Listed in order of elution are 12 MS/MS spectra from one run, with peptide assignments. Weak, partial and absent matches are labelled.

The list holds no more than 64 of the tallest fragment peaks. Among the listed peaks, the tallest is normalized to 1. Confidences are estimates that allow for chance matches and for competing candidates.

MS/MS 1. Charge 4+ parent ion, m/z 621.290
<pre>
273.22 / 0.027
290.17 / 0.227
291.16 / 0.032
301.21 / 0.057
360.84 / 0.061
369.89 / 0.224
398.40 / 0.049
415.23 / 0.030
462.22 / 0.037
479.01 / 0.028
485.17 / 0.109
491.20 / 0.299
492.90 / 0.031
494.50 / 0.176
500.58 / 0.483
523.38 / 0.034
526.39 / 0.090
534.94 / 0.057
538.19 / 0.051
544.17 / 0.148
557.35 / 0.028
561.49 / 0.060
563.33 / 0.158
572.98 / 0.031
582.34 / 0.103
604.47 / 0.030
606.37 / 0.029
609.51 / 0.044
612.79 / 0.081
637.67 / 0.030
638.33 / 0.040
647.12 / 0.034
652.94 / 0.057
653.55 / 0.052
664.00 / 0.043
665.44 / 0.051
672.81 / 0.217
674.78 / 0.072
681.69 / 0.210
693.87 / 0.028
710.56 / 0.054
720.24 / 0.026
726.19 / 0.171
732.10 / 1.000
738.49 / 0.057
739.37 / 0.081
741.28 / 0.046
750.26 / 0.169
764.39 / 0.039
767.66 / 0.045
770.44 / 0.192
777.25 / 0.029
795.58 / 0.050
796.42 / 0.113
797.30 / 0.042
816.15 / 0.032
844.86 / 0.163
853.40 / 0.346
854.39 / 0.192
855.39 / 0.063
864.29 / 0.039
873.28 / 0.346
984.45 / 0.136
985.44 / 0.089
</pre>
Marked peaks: -
Sequences that fit: no reliable match

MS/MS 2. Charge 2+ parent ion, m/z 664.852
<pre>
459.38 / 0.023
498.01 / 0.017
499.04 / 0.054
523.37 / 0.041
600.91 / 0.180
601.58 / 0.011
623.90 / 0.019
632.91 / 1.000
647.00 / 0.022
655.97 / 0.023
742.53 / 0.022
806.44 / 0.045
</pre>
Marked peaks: 523.37 (y2) | 806.44 (b6) | 655.97 (precursor-H2O^2+)
Sequences that fit:
- (tmt)-TGGM(ox)VDM(ox)K(tmt) (tentative)

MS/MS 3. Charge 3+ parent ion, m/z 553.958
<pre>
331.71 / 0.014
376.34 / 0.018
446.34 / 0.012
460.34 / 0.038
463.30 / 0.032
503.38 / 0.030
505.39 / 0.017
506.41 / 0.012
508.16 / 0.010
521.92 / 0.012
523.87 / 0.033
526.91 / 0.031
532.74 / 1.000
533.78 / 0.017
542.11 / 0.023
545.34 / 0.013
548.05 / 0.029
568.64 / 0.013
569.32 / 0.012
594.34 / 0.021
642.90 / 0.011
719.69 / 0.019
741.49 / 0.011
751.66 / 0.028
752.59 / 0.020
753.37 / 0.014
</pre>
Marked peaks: 463.30 (y2) | 594.34 (y3) | 460.34 (b5^2+) | 548.05 (precursor-H2O^3+)
Sequences that fit:
- (tmt)-RFEQEM(ox)MSK(tmt) (leaning)
- (tmt)-RFEQEMM(ox)SK(tmt) (doubtful)
Too few site-determining ions to place the modification firmly.

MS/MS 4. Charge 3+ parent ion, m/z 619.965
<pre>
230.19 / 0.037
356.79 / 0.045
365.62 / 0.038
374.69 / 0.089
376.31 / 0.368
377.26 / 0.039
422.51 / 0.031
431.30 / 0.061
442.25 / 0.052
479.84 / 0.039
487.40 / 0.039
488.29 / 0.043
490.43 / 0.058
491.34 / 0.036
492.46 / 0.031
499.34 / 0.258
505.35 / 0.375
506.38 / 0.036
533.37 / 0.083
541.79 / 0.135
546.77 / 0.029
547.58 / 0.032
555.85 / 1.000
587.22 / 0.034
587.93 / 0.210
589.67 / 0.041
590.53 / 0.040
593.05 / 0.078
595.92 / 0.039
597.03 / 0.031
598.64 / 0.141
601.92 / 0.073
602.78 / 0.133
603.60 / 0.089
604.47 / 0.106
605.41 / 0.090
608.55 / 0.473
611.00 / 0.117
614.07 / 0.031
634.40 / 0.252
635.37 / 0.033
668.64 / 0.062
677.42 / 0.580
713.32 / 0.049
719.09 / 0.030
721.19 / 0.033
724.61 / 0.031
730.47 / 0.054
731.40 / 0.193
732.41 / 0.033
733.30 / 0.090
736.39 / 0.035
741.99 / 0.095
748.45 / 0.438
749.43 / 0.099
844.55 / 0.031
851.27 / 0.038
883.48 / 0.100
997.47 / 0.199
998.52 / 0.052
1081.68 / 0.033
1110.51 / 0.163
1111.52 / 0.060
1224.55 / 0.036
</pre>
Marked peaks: 376.31 (y1) | 505.35 (y2) | 634.40 (y3) | 748.45 (y4) | 374.69 (y4^2+) | 431.30 (y5^2+) | 736.39 (b4) | 883.48 (b5) | 442.25 (b5^2+) | 997.47 (b6) | 499.34 (b6^2+) | 1110.51 (b7) | 555.85 (b7^2+) | 1224.55 (b8) | 677.42 (b9^2+) | 741.99 (b10^2+) | 487.40 (y2-H2O) | 730.47 (y4-H2O) | 731.40 (y4-NH3) | 546.77 (b7-H2O^2+) | 733.30 (b10-H2O^2+ or b10-NH3^2+) | 377.26 (y1 M+1) | 506.38 (y2 M+1) | 635.37 (y3 M+1) | 732.41 (y4-NH3 M+1) | 998.52 (b6 M+1) | 1111.52 (b7 M+1)
Sequences that fit:
- (tmt)-MMEDM(ox)NLNEEK(tmt) (leaning)
- (tmt)-MM(ox)EDMNLNEEK(tmt) (doubtful)
- (tmt)-M(ox)MEDMNLNEEK(tmt) (doubtful)
Too few site-determining ions to place the modification firmly.

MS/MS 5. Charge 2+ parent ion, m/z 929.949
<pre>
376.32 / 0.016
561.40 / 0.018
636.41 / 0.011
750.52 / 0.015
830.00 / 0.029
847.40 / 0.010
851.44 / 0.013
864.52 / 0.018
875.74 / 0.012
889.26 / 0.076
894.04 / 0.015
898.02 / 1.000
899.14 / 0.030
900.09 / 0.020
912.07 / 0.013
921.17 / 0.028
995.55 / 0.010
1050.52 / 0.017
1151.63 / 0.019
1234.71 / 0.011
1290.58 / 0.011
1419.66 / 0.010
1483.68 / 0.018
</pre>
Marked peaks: 376.32 (y1) | 636.41 (y3) | 750.52 (y4) | 995.55 (b6) | 1483.68 (b10) | 921.17 (precursor-H2O^2+)
Sequences that fit:
- (tmt)-AMEM(ox)TWNNMEK(tmt) (leaning)
- (tmt)-AM(ox)EMTWNNMEK(tmt) (doubtful)
Too few site-determining ions to place the modification firmly.

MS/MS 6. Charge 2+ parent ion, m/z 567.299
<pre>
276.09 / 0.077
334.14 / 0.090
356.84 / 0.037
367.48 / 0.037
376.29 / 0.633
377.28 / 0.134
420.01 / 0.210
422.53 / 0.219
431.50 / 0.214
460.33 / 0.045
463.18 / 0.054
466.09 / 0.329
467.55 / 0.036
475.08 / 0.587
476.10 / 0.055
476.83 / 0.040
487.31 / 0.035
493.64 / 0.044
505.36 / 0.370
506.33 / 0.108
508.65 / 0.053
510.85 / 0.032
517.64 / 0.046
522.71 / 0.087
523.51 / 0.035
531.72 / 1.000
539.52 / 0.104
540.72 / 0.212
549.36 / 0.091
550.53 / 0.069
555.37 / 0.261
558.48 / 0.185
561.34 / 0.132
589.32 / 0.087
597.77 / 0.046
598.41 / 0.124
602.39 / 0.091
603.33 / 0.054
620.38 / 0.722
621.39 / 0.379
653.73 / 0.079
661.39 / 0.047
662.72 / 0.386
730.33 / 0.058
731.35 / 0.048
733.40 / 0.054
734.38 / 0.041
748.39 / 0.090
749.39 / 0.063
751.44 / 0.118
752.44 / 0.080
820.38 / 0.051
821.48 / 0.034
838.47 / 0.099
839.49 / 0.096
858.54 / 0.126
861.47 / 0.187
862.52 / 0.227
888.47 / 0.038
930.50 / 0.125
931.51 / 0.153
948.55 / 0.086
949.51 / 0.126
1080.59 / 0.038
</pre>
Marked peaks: -
Sequences that fit: not identified

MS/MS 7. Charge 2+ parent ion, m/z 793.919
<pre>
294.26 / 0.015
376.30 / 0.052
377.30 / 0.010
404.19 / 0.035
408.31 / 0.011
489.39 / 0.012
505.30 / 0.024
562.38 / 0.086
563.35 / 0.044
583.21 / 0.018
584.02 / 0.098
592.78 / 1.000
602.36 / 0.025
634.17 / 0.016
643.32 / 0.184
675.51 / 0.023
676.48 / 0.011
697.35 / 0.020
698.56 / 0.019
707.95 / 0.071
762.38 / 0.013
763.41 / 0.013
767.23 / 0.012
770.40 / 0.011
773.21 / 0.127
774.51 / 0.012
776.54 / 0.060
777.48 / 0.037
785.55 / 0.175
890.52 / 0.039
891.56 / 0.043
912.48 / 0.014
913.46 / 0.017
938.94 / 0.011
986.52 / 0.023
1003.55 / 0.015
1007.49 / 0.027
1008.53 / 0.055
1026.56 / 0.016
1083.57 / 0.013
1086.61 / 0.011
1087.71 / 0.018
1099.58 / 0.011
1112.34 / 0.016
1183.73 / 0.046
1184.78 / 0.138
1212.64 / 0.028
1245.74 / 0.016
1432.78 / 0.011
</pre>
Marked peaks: 376.30 (y1) | 505.30 (y2) | 562.38 (y3) | 675.51 (y4) | 776.54 (y5) | 890.52 (y6) | 1183.73 (y9) | 592.78 (y9^2+) | 643.32 (y10^2+) | 404.19 (b3) | 697.35 (b6) | 912.48 (b8) | 1007.49 (b9-H2O) | 1008.53 (b9-NH3) | 377.30 (y1 M+1) | 676.48 (y4 M+1) | 777.48 (y5 M+1)
Sequences that fit:
- (ac)-METPPVNTIGEK(tmt) (confident)

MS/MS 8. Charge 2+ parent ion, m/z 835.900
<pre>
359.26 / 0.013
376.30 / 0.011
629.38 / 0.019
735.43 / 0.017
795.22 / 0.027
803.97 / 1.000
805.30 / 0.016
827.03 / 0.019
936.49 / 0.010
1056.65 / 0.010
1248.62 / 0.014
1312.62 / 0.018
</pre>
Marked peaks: 359.26 (b1) | 936.49 (b6)
Sequences that fit:
- (tmt)-EGPM(ox)FEAMIMNR (tentative)

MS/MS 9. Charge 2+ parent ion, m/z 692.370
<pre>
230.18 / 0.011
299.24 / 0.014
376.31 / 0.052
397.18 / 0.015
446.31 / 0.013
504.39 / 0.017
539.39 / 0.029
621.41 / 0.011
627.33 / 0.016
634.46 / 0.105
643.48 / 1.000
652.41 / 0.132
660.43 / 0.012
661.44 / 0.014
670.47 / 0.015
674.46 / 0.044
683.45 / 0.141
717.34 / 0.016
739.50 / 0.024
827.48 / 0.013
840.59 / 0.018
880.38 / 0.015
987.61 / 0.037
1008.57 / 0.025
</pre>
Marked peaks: -
Sequences that fit: unidentified

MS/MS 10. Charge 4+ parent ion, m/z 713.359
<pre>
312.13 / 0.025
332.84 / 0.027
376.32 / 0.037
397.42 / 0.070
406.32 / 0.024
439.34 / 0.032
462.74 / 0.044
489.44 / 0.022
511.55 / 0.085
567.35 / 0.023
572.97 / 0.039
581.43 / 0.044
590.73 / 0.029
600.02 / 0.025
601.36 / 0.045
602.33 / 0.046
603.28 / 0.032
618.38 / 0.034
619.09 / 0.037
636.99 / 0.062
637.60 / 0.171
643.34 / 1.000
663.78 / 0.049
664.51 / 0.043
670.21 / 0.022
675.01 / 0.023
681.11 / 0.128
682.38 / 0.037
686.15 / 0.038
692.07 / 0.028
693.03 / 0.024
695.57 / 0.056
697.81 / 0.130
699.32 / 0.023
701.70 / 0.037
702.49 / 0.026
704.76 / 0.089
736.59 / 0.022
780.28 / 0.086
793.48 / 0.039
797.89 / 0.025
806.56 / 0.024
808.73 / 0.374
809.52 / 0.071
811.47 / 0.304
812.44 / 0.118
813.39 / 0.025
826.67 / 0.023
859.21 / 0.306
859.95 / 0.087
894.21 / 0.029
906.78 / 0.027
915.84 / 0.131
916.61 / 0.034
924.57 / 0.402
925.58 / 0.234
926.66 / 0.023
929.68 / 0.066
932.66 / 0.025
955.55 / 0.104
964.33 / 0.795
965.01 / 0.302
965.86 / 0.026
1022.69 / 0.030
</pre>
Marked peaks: 312.13 (y2) | 780.28 (y13^2+) | 808.73 (y14^2+) | 859.21 (y15^2+) | 915.84 (y16^2+) | 964.33 (y17^2+) | 643.34 (y17^3+) | 581.43 (b3) | 682.38 (b4) | 811.47 (b5) | 924.57 (b6) | 511.55 (b7^2+) | 681.11 (y18^3+ or b11-H2O^2+) | 812.44 (b5 M+1) | 925.58 (b6 M+1)
Sequences that fit:
- (tmt)-M(ox)GFTELPLTGSTFHDQIAM(ox)LSHR (confident)

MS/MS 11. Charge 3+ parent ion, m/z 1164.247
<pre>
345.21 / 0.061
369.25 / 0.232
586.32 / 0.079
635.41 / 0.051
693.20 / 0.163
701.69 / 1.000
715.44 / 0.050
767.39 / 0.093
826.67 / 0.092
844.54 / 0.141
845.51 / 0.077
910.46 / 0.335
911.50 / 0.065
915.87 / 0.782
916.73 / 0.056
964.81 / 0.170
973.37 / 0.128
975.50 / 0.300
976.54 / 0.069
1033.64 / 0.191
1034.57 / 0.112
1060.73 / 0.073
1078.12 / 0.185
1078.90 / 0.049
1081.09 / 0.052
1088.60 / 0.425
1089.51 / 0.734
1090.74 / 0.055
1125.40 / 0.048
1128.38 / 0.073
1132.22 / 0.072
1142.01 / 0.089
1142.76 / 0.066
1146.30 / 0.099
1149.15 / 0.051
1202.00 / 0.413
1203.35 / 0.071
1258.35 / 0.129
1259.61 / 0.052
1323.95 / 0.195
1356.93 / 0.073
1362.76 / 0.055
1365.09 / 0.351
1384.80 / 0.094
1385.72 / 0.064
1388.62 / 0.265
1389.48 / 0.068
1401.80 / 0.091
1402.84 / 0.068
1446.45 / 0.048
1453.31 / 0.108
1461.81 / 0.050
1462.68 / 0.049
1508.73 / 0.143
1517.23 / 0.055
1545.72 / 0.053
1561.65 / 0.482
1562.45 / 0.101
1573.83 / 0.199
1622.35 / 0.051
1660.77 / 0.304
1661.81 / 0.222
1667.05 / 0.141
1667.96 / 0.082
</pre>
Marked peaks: -
Sequences that fit: unassigned

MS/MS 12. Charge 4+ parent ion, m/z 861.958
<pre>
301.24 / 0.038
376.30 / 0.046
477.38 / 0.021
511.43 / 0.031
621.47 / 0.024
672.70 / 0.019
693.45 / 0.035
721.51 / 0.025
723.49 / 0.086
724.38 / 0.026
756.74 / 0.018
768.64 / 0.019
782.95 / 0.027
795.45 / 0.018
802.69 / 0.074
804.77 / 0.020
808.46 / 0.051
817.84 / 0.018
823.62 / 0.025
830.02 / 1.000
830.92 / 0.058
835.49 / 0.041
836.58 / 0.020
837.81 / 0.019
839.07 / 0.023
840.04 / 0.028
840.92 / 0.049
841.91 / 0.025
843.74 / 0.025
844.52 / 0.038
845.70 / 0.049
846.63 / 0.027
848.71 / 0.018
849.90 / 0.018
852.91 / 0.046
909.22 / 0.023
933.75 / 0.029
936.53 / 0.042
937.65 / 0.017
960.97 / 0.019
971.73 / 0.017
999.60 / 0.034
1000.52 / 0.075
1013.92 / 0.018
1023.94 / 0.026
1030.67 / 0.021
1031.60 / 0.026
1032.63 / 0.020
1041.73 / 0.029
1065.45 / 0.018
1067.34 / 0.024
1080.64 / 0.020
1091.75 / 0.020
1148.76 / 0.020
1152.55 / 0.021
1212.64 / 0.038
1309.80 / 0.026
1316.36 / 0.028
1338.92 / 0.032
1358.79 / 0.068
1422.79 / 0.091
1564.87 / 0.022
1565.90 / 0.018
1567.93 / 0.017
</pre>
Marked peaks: -
Sequences that fit: unknown

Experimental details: The sample material stems from Homo sapiens. Experimental condition: run type: fraction series; strain: Jurkat; material: cells; health: T-cell acute lymphoblastic leukemia cell line; time: 4 hours; tmt channels: vehicle (DMSO) x3, ALV1 1 µM, ALV2 1 µM; fraction: 24. Cleavage enzyme: trypsin. The measurements used Orbitrap Fusion Lumos as the mass spectrometer and CID for fragmentation. MS2 resolution: low (0.5 m/z tolerance).